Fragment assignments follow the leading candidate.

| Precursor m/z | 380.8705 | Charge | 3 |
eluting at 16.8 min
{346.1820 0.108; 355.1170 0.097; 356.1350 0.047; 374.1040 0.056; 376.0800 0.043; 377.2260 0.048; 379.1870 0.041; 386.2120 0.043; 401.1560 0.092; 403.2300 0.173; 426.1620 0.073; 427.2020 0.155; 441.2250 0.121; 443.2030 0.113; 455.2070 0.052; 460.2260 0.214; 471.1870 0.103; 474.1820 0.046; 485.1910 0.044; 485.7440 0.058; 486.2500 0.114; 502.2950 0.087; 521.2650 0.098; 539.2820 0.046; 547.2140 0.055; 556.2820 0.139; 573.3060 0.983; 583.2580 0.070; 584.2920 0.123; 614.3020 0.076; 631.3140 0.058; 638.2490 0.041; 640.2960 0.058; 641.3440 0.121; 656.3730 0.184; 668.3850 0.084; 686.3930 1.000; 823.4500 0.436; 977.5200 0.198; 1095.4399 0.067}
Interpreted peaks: 346.18: y(3); 356.14: int(AM(ox)H); 443.20: y(4)-17; 455.21: b(4); 460.23: y(4); 485.74: y(8)^2; 521.27: y(9)^2; 556.28: y(5)-17; 573.31: y(5); 686.39: y(6); 823.45: y(7); 977.52: y(9)-64
Assignment: VAM(ox)HILNNGR (prob. 99%)
Elemental formula: C47H81N17O14S
Theoretical neutral mass: 1139.5870 Da
Matched intensity: 60%
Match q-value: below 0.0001
Protein: Very long-chain specific acyl-CoA dehydrogenase, mitochondrial (ACADVL, P49748)
Residues: 332-341
Residues whose order the peaks leave open: N8-R10

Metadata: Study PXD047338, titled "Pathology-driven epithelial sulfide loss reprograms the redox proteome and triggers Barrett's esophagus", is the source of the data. Species: Homo sapiens. The study examines protein persulfidation and total proteome changes in esophageal epithelium across healthy squamous, reflux-exposed (GERD) and metaplastic (Barrett's esophagus) tissue from patients. Experimental models altering hydrogen sulfide levels are also used. Sample details: material: esophageal biopsy. Proteins were subjected to digestion with trypsin. Run on timsTOF Pro 2.